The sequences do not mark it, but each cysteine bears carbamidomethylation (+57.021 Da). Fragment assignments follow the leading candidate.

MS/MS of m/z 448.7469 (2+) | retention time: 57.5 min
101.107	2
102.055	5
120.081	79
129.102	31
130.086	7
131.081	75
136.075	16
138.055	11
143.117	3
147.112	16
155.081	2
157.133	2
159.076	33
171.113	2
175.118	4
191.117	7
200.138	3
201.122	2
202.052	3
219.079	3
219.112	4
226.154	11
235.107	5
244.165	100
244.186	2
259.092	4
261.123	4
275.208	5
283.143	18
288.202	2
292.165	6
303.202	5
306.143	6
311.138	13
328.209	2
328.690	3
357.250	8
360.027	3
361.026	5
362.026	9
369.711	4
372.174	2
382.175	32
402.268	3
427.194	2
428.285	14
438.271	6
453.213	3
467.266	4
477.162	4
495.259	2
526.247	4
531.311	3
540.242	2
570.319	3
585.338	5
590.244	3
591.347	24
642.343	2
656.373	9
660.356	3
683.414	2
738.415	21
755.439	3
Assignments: 244.165: y2, 120.081: F immonium, 131.081: a2, 159.076: b2, 382.175: AFY internal, 129.102: y1-H2O, 591.347: y5, 738.415: y6, 283.143: FY-CO internal, 147.112: y1, 136.075: Y immonium, 428.285: y4, 311.138: FY internal, 226.154: y2-H2O, 357.250: y3, 191.117: AF-CO internal, 130.086: y1-NH3, 306.143: b3, 235.107: YA internal, 369.711: y6++, 219.112: AF internal, 453.213: AFYA internal, 495.259: FYAI internal, 101.107: K immonium, 540.242: b5
Putative peptide: SAFYAIPK [99%]
Modified residues: none
Chemical formula: C44H65N9O11
Theoretical neutral mass: 895.4804 Da
Explained intensity: 78%
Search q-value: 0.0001
Protein match: SnoaL-like domain-containing protein (AXG93_2265s1130, A0A176WCV1)
Residues: 87-94
Organism: Marchantia polymorpha
Measured neutral mass: 895.479 Da
Order not shown by the fragments: S1-A2

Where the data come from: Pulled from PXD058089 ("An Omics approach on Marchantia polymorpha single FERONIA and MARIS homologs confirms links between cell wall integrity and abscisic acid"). The biological source of the sample is Marchantia polymorpha. Recorded for this sample: run type: fraction series; material: thallus with rhizoids; pooled conditions: Tak-1, Tak-2, Mpfer-1, Mpmri-1; extract: strong cation exchange fractionation; fraction: SCX fraction 7. Proteins were cut into peptides with trypsin. Precursors were fragmented using HCD; instrument: Q Exactive Plus.